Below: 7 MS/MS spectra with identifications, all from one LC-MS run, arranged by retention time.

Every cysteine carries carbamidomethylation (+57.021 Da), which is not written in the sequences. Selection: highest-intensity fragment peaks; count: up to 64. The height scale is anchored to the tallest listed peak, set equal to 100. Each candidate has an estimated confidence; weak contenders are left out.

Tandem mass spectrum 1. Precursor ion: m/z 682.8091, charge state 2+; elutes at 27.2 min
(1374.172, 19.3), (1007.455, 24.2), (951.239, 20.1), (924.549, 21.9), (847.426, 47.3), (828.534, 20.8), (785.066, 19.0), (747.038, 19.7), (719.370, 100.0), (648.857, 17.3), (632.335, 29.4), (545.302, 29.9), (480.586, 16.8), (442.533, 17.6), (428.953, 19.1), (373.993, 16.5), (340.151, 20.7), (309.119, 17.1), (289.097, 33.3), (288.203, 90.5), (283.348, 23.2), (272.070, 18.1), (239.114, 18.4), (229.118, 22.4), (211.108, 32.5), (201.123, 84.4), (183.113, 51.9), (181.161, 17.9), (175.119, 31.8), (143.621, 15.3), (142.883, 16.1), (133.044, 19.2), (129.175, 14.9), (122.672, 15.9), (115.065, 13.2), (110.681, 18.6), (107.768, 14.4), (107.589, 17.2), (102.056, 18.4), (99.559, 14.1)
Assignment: EVECQSSAADLR
Conf.: 99%
Close rivals: nothing close
Error: -0.1 ppm
Share of listed intensity explained: 54%
Species: Dicentrarchus labrax
Precursor neutral mass: 1363.604 Da
Ion assignments: a1+ at 102.06, imm. C(cam) at 133.04, y1+ at 175.12, a2+ at 201.12, b2-H2O+ at 211.11, b2+ at 229.12, y2+ at 288.20, int(CQ) at 289.10, b3-H2O+ at 340.15, y5+ at 545.30, y6+ at 632.34, y7+ at 719.37, y8+ at 847.43, y9+ at 1007.46

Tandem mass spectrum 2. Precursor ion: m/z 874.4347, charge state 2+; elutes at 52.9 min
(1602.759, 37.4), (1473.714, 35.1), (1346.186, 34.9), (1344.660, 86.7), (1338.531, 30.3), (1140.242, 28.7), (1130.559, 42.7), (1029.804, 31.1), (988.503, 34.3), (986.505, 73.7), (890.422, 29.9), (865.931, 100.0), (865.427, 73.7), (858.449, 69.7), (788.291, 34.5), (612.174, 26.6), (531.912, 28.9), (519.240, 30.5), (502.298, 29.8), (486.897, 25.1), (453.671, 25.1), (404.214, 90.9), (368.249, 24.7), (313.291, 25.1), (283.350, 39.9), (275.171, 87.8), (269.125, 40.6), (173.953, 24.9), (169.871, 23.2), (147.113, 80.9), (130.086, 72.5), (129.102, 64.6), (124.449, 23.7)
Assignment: ERVCSLIQSGVDEGAK
Conf.: 90%
Close rivals: nothing close
Error: -1.3 ppm
Share of listed intensity explained: 65%
Precursor neutral mass: 1746.855 Da
Ion assignments: y1-H2O+ at 129.10, y1-NH3+ at 130.09, y1+ at 147.11, b2-NH3+ at 269.13, y3+ at 275.17, y4+ at 404.21, y5+ at 519.24, b7+ at 858.45, precursor-H2O++ at 865.43, precursor-NH3++ at 865.93, y9+ at 890.42, b8+ at 986.51, b10+ at 1130.56, b12+ at 1344.66, b13+ at 1473.71

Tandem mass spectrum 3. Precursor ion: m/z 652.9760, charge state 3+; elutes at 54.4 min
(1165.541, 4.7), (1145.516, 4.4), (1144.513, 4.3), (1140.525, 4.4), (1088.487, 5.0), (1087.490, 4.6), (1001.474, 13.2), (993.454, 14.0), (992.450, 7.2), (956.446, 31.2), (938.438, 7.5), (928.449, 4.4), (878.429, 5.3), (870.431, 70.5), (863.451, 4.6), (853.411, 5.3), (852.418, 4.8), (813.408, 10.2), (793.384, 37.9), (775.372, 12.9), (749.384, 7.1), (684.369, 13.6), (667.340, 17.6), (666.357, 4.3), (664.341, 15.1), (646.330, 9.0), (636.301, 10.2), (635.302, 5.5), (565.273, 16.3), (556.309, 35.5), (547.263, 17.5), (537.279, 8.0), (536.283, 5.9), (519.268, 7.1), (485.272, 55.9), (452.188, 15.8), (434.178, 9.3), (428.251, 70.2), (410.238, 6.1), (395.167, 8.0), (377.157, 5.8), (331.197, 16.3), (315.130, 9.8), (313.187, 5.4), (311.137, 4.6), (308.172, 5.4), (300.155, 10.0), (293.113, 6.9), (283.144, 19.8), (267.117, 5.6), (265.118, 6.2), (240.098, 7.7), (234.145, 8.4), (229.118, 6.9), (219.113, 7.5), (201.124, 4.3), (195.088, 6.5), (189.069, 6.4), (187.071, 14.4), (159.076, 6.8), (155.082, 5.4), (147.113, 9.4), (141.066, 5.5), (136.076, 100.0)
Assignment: EQHGIVEYMGEQAGPPSK
Conf.: 99%
Close rivals: nothing close
Error: +0.7 ppm
Share of listed intensity explained: 85%
Species: Dicentrarchus labrax
Precursor neutral mass: 1955.906 Da
Ion assignments: imm. Y at 136.08, y1+ at 147.11, int(GP) at 155.08, int(GE-CO) at 159.08, int(GE) at 187.07, int(MG) at 189.07, int(HG) at 195.09, int(VE-CO) at 201.12, int(VE) at 229.12, y2+ at 234.15, b2-H2O+ at 240.10, int(EY-CO) at 265.12, int(EY) at 293.11, int(HGI) at 308.17, y3-H2O+ at 313.19, int(GEQ) at 315.13, y3+ at 331.20, b3-H2O+ at 377.16, b3+ at 395.17, y4-H2O+ at 410.24, y4+ at 428.25, b4-H2O+ at 434.18, b4+ at 452.19, y5+ at 485.27, a5+ at 537.28, b5-H2O+ at 547.26, y6+ at 556.31, b5+ at 565.27, b6-H2O+ at 646.33, b6+ at 664.34, y7-H2O+ at 666.36, y7-NH3+ at 667.34, y7+ at 684.37, b7-H2O+ at 775.37, b7+ at 793.38, y8+ at 813.41, y9-H2O+ at 852.42, y9-NH3+ at 853.41, y9+ at 870.43, a8+ at 928.45, b8-H2O+ at 938.44, b8+ at 956.45, y10+ at 1001.47, b9+ at 1087.49, b9+ 13C at 1088.49, b10+ at 1144.51, b10+ 13C at 1145.52

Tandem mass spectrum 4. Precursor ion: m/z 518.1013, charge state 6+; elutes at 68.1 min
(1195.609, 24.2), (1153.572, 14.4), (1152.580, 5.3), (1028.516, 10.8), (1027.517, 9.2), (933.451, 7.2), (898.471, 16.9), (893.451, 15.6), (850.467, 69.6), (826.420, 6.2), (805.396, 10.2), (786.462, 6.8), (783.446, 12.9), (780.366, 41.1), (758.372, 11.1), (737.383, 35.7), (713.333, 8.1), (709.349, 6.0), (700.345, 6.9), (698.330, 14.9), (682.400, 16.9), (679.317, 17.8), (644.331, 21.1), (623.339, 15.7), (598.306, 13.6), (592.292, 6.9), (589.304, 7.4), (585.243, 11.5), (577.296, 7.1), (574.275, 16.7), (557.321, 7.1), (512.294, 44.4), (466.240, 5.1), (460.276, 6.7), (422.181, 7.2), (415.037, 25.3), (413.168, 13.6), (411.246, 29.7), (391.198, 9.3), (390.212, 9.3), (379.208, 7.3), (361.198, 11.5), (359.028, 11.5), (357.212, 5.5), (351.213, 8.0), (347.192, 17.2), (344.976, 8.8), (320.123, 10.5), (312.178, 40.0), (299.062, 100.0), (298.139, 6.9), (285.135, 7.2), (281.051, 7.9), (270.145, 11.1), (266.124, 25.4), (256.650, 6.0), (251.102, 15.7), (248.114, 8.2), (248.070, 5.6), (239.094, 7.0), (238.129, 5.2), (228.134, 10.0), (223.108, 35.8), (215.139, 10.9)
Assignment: YSLAGHPSQNQLHFSLKPAEDTGLTVHR
Conf.: 90%
Close rivals: nothing close
Error: +0.2 ppm
Share of listed intensity explained: 33%
Precursor neutral mass: 3102.564 Da
Ion assignments: a2+ at 223.11, b2+ at 251.10, y4++ at 256.65, int(AGH) at 266.12, int(PAE) at 298.14, y2+ at 312.18, int(QLH) at 379.21, y3+ at 411.25, int(PAED) at 413.17, y4+ at 512.29, y11-H2O++ at 589.30, y11++ at 598.31, y6+ at 682.40, y7+ at 783.45, y8+ at 898.47, y9+ at 1027.52, y9+ 13C at 1028.52, y11+ at 1195.61
Likely interfering peptide: AILNYIAEK, 2+, precursor 517.80. Ions: y3+ at 347.19, y4+ at 460.28, y5+ at 623.34, y6+ at 737.38, y7+ at 850.47

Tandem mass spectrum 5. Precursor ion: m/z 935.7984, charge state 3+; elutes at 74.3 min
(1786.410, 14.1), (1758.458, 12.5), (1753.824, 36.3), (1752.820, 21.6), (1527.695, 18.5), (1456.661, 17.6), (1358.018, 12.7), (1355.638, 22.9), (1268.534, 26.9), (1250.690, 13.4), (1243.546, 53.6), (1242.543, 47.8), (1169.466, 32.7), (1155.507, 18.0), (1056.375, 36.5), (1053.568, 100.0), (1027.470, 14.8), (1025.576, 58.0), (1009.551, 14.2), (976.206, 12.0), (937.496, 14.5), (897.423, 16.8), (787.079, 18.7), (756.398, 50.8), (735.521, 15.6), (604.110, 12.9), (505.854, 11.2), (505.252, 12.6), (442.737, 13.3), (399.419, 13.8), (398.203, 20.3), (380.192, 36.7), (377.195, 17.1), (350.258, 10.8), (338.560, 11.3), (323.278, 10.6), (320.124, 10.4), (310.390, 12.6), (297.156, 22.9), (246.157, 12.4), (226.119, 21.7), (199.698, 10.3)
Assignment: RSPVTSQPTVPQATLSEETYQQMAR
Conf.: 90%
Close rivals: nothing close
Error: -1.0 ppm
Share of listed intensity explained: 57%
Species: Dicentrarchus labrax
Precursor neutral mass: 2804.373 Da
Ion assignments: y2+ at 246.16, int(PQA) at 297.16, y3+ at 377.20, int(PQAT) at 398.20, y4+ at 505.25, b7+ at 756.40, y7+ at 897.42, a10+ at 1025.58, b10+ at 1053.57, y9+ at 1155.51, y10+ at 1242.54, y10+ 13C at 1243.55, y11+ at 1355.64, y12+ at 1456.66, y13+ at 1527.70, y15+ at 1752.82, y15+ 13C at 1753.82

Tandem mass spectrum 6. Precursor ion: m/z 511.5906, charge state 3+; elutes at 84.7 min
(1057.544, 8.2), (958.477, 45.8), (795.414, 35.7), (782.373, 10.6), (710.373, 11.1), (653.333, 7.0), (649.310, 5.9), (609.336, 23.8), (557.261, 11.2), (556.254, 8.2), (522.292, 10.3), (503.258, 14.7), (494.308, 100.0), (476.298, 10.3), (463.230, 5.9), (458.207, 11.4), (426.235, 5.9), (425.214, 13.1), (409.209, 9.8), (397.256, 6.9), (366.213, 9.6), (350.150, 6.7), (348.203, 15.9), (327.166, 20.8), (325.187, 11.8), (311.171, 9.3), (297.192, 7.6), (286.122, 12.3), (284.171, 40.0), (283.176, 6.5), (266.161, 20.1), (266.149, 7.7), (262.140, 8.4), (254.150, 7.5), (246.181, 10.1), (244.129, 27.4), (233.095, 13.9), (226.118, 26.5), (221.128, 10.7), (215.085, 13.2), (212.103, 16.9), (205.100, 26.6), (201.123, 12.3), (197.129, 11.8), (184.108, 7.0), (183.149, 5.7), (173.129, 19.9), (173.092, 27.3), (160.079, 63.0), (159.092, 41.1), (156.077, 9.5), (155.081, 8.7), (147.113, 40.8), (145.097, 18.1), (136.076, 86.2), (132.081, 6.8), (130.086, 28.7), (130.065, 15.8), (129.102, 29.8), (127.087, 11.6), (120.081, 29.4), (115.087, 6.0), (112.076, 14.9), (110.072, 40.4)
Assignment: MTAATVYWDPLHK
Conf.: 99%
Close rivals: nothing close
Error: +0.4 ppm
Share of listed intensity explained: 66%
Species: Dicentrarchus labrax
Precursor neutral mass: 1531.750 Da
Ion assignments: imm. H at 110.07, y1-H2O+ at 129.10, y1-NH3+ at 130.09, imm. Y at 136.08, int(TA-CO) at 145.10, y1+ at 147.11, int(TA-H2O) at 155.08, imm. W at 159.09, int(TA) at 173.09, int(TV-CO) at 173.13, int(TV) at 201.12, a2+ at 205.10, b2-H2O+ at 215.09, int(TAA-H2O) at 226.12, b2+ at 233.10, int(TAA) at 244.13, y2-H2O+ at 266.16, y2+ at 284.17, b3-H2O+ at 286.12, int(PLH) at 348.20, int(YW) at 350.15, y3+ at 397.26, b5-H2O+ at 458.21, int(DPLH) at 463.23, y4-H2O+ at 476.30, y4+ at 494.31, y5+ at 609.34, y6+ at 795.41, y7+ at 958.48, y8+ at 1057.54

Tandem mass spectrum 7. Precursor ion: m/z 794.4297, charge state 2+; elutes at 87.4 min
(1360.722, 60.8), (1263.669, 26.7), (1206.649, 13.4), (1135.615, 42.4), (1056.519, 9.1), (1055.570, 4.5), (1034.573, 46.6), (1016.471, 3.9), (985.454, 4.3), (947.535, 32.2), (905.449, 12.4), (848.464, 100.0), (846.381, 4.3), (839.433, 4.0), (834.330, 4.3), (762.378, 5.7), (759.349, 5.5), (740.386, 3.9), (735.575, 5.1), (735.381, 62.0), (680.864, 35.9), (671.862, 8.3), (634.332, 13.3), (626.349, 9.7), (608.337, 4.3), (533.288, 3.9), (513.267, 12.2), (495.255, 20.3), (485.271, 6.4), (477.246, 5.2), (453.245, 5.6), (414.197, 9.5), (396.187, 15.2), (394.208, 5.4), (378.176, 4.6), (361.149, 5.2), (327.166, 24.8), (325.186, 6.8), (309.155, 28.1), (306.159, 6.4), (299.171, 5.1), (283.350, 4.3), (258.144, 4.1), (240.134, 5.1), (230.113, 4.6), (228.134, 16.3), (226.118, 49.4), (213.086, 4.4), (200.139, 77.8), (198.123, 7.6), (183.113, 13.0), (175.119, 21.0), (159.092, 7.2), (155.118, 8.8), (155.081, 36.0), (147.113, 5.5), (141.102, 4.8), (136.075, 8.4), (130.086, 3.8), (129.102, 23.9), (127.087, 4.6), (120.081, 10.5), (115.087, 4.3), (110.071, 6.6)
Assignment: NLPGATSVITTQVMR
Conf.: 99%
Close rivals: nothing close
Error: -0.1 ppm
Share of listed intensity explained: 71%
Species: Dicentrarchus labrax
Precursor neutral mass: 1586.845 Da
Ion assignments: int(PG-CO) at 127.09, int(PG) at 155.08, y1+ at 175.12, a2+ at 200.14, int(PGA) at 226.12, b2+ at 228.13, int(TQ) at 230.11, y2+ at 306.16, b3+ at 325.19, int(PGAT) at 327.17, int(PGATS) at 414.20, b5+ at 453.25, int(PGATSV) at 513.27, y4+ at 533.29, y5+ at 634.33, y13-H2O++ at 671.86, y13++ at 680.86, y6+ at 735.38, b8+ at 740.39, y7+ at 848.46, y8+ at 947.54, y9+ at 1034.57, b11+ at 1055.57, y10+ at 1135.62, y11+ at 1206.65, y12+ at 1263.67, y13+ at 1360.72

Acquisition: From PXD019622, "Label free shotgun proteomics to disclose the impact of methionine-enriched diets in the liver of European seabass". Taxon: Dicentrarchus labrax. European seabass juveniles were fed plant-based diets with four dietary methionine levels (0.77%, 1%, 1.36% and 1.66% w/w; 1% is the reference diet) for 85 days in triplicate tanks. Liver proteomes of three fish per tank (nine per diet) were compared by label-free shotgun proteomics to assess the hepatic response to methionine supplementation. Sample details: material: liver; time: 85 days of feeding. The protein sample was treated with trypsin for digestion. The mass spectrometer was Q Exactive.